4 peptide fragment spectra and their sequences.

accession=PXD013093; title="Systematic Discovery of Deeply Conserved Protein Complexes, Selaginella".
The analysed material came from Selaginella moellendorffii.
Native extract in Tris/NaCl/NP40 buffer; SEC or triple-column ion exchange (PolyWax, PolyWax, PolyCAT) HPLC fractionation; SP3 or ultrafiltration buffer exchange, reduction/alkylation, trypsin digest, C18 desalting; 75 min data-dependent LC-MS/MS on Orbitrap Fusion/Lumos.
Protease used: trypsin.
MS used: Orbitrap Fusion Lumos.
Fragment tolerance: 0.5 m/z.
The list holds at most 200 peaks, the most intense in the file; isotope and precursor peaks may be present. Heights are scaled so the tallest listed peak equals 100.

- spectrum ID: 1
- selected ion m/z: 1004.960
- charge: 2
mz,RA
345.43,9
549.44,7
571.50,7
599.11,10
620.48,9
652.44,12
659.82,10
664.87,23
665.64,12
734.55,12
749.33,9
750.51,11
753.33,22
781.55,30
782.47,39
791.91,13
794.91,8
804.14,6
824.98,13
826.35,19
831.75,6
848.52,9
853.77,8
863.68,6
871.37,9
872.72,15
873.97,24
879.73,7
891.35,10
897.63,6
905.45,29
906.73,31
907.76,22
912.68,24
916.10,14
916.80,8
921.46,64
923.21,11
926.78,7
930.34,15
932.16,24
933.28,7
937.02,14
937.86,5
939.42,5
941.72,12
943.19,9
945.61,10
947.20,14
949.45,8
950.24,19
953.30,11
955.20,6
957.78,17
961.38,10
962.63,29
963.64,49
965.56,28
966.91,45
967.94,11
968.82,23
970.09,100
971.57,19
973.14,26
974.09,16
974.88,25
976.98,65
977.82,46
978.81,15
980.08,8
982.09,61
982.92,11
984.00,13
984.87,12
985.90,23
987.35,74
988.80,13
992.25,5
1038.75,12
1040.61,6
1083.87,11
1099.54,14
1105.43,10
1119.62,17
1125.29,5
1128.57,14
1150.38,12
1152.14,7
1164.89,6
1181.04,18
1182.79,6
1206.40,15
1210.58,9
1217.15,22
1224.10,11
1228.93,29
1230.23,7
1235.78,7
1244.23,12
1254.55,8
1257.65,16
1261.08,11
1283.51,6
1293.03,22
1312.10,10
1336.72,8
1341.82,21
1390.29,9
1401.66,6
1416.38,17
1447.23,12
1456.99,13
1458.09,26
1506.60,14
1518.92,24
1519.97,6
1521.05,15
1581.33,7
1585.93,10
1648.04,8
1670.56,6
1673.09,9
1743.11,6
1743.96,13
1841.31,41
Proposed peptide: APPASEDIHENVEEEQSK 99%
Mods: none
Stretches of unproven order: A1-P3, H9-E10, V12-E13, Q16-K18
Fragment assignments:
b8	781.55
y8	962.63
b14	1518.92
y11	1341.82
y15²⁺	872.72
y15	1743.96
y12	1456.99
y13	1585.93
y8-NH3	945.61
y3-NH3	345.43
y5	620.48
y14	1673.09
y7	848.52
b15	1648.04
y15-H2O²⁺	863.68
b14 M+1	1519.97

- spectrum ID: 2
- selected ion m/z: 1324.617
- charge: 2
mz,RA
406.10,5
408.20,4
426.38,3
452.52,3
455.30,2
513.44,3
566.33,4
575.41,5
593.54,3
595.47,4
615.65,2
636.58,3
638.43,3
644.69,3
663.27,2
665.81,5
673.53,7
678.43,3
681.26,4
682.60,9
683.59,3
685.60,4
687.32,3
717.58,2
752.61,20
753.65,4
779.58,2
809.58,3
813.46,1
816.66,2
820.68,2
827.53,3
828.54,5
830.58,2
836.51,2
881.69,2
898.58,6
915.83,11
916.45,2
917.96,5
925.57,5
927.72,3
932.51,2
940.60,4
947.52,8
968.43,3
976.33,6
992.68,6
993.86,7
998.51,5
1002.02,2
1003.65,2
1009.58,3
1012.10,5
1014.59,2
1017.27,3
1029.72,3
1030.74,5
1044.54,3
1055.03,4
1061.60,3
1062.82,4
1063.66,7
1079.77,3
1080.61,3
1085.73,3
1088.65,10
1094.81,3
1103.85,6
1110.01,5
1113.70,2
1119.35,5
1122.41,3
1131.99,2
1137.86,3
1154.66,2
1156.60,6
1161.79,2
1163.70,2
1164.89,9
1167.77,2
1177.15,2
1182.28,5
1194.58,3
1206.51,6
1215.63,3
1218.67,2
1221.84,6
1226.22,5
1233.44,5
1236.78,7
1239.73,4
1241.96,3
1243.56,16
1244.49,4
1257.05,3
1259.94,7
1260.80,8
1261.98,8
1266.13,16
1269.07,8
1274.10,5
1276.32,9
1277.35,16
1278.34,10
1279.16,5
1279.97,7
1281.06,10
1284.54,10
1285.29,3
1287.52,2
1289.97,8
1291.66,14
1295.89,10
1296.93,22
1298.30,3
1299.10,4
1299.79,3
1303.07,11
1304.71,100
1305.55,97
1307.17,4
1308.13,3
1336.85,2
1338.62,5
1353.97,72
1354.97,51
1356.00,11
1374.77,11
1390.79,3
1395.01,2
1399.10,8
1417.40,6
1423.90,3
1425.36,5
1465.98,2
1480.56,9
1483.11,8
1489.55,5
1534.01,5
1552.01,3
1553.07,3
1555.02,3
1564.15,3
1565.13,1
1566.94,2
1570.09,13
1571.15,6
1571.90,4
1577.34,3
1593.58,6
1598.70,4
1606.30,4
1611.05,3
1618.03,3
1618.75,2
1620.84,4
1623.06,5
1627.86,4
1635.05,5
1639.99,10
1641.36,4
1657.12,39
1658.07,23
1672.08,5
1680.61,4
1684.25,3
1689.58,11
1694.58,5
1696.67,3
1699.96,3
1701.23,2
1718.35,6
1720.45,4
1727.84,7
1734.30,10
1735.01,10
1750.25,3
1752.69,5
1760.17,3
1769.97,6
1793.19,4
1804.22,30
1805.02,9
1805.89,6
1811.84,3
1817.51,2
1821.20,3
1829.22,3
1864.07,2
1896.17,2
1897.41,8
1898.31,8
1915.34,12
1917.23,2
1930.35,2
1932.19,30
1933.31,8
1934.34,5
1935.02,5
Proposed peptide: NGNSSASVQFSSEPNNLYNLNTYK 90%
Mods: none
Protein match: Ribosomal eL28/Mak16 domain-containing protein (SELMODRAFT_164298, D8QNB0)
Residues: 22-45
Stretches of unproven order: N1-V8, P14-L17, N19-K24
Fragment assignments:
y11	1353.97
y11 M+1	1354.97
y14	1657.12
y16	1932.19
y15	1804.22
y14 M+1	1658.07
y6	752.61
y13	1570.09
y7	915.83
y14-NH3	1639.99
b13	1295.89
y15 M+1	1805.02
y12	1483.11
y16 M+1	1933.31
b10	992.68
y13 M+1	1571.15
y6 M+1	753.65
b11-NH3	1062.82
b6-H2O	513.44
y13-H2O	1552.01
b11	1079.77
b8	717.58
y12-NH3	1465.98

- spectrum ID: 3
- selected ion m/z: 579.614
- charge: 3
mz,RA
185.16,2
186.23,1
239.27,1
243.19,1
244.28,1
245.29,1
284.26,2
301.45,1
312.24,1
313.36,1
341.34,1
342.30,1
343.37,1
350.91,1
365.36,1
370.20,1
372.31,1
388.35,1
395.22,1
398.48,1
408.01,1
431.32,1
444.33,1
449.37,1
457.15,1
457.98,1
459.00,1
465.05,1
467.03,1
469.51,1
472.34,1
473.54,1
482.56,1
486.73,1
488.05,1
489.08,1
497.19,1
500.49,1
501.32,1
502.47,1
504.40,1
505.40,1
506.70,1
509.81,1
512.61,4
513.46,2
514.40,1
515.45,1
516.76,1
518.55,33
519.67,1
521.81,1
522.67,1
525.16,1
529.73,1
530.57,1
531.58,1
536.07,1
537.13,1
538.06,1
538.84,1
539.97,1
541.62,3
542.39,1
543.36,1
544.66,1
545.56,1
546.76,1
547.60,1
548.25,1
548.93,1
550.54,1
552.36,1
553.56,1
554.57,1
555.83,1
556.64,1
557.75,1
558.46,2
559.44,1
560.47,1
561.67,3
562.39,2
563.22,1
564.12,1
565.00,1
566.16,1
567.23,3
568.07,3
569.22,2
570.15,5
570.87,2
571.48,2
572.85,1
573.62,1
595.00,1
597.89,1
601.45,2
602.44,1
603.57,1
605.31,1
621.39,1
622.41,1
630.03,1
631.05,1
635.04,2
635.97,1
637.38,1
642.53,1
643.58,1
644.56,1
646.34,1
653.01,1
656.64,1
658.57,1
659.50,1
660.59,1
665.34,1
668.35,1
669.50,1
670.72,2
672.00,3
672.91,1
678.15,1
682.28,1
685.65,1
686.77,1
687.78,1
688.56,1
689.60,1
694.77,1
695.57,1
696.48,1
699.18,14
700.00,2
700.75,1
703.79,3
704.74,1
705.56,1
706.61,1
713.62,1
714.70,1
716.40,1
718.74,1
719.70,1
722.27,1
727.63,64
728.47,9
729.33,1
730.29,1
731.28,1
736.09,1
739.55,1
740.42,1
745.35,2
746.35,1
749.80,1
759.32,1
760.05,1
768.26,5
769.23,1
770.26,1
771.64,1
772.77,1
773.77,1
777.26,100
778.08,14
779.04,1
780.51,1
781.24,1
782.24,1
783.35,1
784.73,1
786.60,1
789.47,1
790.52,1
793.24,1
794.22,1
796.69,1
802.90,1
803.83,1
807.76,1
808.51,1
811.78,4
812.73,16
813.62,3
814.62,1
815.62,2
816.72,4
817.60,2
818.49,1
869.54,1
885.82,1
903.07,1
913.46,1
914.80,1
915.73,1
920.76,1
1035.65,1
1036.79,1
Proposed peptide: LAVGGADEYRQPDAM(+15.99)K 99%
Mods: oxidation on M15
Protein match: Uncharacterized protein (SELMODRAFT_165030, D8QSE4)
Residues: 4-19
Stretches of unproven order: A6-K16
Fragment assignments:
y14²⁺	777.26
y13²⁺	727.63
y14³⁺	518.55
y15²⁺	812.73
y12²⁺	699.18
b2	185.16
y11²⁺	670.72

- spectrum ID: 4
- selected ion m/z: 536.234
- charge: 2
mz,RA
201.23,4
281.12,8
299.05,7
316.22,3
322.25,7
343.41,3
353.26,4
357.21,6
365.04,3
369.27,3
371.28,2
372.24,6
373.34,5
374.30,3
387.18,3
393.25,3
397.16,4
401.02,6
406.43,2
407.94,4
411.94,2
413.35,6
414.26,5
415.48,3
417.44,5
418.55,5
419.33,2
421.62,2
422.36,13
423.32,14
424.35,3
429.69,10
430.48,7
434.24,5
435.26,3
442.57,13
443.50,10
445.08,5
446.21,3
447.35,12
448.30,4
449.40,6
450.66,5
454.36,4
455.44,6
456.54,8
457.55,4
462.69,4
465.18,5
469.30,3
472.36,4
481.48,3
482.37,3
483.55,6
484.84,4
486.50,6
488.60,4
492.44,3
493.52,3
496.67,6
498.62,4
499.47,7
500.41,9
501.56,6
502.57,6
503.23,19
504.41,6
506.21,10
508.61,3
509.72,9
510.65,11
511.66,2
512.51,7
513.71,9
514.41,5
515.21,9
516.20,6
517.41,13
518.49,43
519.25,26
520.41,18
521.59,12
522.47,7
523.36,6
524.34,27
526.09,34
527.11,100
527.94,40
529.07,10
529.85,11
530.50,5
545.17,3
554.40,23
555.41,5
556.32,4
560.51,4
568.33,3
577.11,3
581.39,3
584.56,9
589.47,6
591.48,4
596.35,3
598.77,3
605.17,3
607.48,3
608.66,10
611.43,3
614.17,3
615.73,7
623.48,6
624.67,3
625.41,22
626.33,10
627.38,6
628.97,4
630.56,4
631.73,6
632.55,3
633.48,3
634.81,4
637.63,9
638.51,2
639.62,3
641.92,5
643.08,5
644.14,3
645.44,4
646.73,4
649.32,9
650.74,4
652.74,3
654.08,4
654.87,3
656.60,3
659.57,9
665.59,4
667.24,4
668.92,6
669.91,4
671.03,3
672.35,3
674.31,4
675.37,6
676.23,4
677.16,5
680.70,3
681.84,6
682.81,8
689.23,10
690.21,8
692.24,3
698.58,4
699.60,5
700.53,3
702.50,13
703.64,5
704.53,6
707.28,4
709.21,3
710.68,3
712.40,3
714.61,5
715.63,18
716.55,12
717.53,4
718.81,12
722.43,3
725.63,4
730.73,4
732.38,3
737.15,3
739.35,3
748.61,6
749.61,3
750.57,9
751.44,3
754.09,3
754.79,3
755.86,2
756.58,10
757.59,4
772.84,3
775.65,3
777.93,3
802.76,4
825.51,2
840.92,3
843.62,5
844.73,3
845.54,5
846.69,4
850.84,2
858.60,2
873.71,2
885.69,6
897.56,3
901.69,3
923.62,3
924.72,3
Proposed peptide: ADEMAMTFR 99%
Mods: none
Stretches of unproven order: A1-E3, F8-R9
Fragment assignments:
p-H2O²⁺	527.11
b5	518.49
y4	554.40
y5	625.41
y3	423.32
b4	447.35
y5 M+1	626.33
y6	756.58
b6	649.32
y2	322.25
y4 M+1	555.41
b4 M+1	448.30
y6 M+1	757.59
b7-H2O	732.38
y3 M+1	424.35
b3	316.22